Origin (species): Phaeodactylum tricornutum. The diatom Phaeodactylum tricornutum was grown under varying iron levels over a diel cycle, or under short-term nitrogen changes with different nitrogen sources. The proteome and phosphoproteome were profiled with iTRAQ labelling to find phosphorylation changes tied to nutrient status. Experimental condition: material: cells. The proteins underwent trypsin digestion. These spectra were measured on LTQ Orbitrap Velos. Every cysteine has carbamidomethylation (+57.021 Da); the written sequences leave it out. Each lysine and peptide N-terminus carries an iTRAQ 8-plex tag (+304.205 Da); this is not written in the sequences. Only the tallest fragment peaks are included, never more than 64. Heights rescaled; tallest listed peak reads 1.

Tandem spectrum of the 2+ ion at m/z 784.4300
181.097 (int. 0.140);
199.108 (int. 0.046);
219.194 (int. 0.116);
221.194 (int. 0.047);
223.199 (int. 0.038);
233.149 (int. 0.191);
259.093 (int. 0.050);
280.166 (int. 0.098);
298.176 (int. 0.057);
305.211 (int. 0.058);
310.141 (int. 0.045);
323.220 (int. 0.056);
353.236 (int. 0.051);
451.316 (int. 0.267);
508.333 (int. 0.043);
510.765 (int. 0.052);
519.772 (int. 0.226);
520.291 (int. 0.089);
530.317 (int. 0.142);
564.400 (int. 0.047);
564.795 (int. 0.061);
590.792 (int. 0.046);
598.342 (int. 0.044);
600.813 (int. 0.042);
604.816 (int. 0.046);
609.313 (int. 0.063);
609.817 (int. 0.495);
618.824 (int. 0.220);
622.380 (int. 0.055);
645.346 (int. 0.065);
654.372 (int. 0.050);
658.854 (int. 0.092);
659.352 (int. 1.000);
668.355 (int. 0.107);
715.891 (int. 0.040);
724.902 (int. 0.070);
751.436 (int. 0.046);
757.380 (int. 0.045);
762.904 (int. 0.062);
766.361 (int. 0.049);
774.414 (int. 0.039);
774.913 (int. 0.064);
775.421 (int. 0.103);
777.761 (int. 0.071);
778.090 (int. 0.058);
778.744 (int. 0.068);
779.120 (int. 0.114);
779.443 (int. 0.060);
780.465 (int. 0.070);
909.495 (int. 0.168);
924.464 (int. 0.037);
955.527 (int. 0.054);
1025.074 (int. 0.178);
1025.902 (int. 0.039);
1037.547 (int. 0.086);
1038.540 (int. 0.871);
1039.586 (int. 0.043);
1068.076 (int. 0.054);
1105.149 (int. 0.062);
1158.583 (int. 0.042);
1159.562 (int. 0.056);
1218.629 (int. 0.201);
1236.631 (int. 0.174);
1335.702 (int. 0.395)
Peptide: GFLGTEEPTVIT
Certainty: confident
Modifications: only the fixed ones; Chemical formula: C64[13C]7H114N15[15N]O23; Calculated mass: 1566.8448 Da; Explained intensity: 50%; Cleavages seen: 6 of 11; Protein: UDP-Glucose-Pyrophosphorylase/Phosphoglucomutase (UGP/PGM, B7GE51); Position in protein: 1046-1057; Species: Phaeodactylum tricornutum; Precursor neutral mass: 1566.845 Da
Explained peaks: PT-H2O internal at 181.097, PT internal at 199.108, y(2) at 233.149, EE internal at 259.093, PTV-H2O internal at 280.166, PTV internal at 298.176, tag ion at 305.211, y(5) at 530.317, b(3) at 622.380, y(6) at 659.352, parent-H2O++ at 775.421, b(5) at 780.465, b(6) at 909.495, b(7) at 1038.540, b(9)-H2O at 1218.629, b(9) at 1236.631, b(10) at 1335.702